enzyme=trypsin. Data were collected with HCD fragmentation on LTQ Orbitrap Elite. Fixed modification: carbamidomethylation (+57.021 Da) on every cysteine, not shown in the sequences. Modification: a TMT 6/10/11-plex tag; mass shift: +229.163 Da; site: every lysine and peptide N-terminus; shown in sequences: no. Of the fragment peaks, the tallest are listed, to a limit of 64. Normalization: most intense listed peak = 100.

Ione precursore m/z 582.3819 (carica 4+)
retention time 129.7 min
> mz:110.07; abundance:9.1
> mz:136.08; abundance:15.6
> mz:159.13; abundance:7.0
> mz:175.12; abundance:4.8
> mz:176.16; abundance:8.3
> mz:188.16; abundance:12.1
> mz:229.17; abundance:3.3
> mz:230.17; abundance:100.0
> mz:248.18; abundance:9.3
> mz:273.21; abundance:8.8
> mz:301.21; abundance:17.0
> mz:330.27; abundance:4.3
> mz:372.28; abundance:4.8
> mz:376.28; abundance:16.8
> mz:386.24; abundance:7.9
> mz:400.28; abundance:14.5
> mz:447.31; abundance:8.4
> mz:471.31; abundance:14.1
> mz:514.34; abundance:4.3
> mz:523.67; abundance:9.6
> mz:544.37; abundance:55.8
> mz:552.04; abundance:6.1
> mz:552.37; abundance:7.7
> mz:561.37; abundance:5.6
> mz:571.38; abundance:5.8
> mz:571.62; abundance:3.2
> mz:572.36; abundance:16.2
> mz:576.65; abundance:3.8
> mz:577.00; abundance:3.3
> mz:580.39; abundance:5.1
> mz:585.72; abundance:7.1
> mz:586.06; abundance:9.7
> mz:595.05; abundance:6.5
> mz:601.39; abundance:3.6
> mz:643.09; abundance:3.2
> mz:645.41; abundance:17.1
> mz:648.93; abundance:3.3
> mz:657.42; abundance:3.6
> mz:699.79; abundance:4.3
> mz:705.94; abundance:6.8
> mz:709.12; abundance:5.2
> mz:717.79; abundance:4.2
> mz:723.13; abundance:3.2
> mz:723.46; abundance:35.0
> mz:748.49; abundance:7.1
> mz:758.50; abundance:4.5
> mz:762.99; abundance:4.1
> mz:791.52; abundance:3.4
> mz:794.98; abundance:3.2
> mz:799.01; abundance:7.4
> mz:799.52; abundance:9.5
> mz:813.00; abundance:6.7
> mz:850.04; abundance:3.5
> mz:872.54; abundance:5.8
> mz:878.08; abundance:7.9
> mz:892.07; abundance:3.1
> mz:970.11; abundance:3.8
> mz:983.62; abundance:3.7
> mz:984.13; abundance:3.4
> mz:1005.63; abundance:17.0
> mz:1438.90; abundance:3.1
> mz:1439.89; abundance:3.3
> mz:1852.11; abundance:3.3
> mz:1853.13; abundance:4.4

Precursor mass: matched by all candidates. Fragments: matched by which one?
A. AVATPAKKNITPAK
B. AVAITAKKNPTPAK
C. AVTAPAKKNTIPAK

A - AVATPAKKNITPAK. b and y ion matches: 17 for A, 11 for B and 14 for C.

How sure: 0.99
Peaks accounted for:
230.17,tag ion
273.21,a1
301.21,b1
372.28,a2
376.28,y1
400.28,b2
447.31,y2
471.31,b3
523.67,b9^3
544.37,y3
561.37,b10^3
572.36,b4
585.72,y10^3
586.06,y10^3 iso1
595.05,b11^3
643.09,y12^3
645.41,y4
758.50,y5
872.54,y6
878.08,y10^2
892.07,b11^2